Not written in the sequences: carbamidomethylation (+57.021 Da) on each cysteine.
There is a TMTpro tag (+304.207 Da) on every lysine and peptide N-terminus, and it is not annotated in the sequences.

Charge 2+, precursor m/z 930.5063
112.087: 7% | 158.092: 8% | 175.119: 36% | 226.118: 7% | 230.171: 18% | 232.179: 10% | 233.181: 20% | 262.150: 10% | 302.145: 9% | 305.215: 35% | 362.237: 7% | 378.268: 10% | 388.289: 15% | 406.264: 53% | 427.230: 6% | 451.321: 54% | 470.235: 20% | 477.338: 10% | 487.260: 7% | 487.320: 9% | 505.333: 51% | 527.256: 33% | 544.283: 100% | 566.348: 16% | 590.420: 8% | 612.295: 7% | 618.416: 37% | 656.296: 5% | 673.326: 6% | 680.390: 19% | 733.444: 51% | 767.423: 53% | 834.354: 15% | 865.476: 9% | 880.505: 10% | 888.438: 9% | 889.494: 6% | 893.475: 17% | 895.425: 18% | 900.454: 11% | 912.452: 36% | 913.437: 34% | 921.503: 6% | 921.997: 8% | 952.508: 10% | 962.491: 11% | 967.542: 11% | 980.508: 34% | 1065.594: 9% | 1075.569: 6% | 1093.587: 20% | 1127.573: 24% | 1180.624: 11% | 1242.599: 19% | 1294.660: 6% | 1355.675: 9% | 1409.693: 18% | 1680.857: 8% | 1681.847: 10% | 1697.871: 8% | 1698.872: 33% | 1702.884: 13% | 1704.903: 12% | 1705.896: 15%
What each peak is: y1 451.321 | y2 566.348 | y3 680.390 | y4 767.423 | y5 880.505 | y6 967.542 | y7 1127.573 | y8 1242.599 | y9 1355.675 | b1 406.264 | b2 505.333 | b3 618.416 | b4 733.444 | b5 893.475 | b6 980.508 | b7 1093.587 | b8 1180.624 | b9 1294.660 | b10 1409.693 | b2-H2O 487.320 | b6-H2O 962.491 | a1 378.268 | a2 477.338 | a3 590.420 | a5 865.476 | a6 952.508 | a7 1065.594 | parent-H2O 2+ 921.503 | parent-NH3 2+ 921.997 | whole tag 305.215
Best match: TVIDCSISNDK (0.99)
Modified residues: only the fixed ones; Share of listed intensity explained: 53%; Species: Homo sapiens

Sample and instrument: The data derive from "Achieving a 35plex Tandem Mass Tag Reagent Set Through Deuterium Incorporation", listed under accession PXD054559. Species: Homo sapiens. Sample details: material: cells. Protease for the digest: trypsin. Fragmentation = HCD.